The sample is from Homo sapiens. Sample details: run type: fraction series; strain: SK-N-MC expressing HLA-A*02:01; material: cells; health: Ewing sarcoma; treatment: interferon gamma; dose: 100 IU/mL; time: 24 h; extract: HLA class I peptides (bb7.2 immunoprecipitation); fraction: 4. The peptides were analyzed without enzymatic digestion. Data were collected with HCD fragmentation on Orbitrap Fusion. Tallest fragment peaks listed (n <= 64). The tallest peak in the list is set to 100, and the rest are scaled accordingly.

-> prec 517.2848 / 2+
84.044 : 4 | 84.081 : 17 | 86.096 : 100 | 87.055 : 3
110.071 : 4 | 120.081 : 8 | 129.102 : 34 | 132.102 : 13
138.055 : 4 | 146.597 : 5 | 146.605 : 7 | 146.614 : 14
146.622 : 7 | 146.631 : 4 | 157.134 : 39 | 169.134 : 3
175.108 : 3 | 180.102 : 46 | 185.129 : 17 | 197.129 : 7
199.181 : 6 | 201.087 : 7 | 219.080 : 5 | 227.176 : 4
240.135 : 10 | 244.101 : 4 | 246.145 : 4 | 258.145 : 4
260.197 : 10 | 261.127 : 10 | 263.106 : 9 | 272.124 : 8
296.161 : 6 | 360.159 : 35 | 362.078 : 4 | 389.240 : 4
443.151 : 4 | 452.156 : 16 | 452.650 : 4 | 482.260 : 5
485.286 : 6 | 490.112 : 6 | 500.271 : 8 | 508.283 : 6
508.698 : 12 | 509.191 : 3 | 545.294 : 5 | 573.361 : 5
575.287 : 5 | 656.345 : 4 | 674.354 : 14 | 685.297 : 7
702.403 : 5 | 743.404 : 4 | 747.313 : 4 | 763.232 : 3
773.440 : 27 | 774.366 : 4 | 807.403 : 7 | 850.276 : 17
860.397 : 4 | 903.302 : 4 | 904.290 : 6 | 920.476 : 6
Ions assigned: 84.044 = imm E-H2O | 84.081 = imm K-NH3 | 86.096 = imm L/I | 132.102 = y(1) | 197.129 = b(2)-CH4SO | 260.197 = y(2) | 261.127 = b(2) | 272.124 = int AEA | 389.240 = y(3) | 485.286 = parent-CH4SO++ | 508.283 = parent-H2O++ | 573.361 = y(5) | 702.403 = y(6) | 773.440 = y(7) | 774.366 = b(7) | 920.476 = y(8)
Leading candidate: LM(ox)AEALEKL
How sure: 0.99
Elemental formula: C45H80N10O15S; Monoisotopic mass: 1032.5525 Da; Intensity explained: 34%; Organism: Homo sapiens; Precursor neutral mass: 1032.555 Da; Stretches of unproven order: A5-L6